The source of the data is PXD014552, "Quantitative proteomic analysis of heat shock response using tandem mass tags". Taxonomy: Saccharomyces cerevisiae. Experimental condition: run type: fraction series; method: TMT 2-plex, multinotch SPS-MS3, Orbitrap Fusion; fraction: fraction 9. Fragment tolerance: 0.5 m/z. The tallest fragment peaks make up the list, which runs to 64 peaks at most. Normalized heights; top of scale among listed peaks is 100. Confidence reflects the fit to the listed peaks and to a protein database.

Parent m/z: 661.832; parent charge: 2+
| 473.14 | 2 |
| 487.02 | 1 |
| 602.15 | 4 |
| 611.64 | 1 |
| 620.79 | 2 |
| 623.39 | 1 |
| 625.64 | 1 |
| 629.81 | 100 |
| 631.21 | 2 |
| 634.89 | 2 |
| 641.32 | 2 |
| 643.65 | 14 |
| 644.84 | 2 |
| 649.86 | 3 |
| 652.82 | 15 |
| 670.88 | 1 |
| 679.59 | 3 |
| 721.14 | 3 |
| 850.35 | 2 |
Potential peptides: not identified
Observed mass: 1321.649 Da